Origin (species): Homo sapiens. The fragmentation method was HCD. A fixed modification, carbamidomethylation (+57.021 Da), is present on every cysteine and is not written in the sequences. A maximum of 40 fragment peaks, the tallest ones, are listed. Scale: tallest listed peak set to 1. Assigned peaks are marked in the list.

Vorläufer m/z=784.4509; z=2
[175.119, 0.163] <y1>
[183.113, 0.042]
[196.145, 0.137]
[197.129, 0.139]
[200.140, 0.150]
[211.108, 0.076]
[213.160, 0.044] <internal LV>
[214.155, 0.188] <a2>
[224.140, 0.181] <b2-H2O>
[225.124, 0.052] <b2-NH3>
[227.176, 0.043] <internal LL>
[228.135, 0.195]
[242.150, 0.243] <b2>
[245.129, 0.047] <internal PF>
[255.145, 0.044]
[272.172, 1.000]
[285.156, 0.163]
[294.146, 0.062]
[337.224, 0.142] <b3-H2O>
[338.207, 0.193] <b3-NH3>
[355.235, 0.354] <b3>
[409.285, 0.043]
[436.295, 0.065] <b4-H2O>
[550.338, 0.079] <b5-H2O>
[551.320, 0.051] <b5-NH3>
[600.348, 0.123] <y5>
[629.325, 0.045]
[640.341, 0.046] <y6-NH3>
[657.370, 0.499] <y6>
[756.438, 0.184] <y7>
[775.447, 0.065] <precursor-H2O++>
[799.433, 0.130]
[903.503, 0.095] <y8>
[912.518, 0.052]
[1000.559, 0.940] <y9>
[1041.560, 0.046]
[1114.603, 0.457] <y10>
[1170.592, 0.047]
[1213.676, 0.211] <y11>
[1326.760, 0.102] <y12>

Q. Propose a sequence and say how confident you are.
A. QLLVNPFVGPLTNR
Probability correct: 99%

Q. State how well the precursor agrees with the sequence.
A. Theory gives m/z 784.4514; the error is then -0.6 ppm.

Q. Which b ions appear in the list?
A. b2 and b3.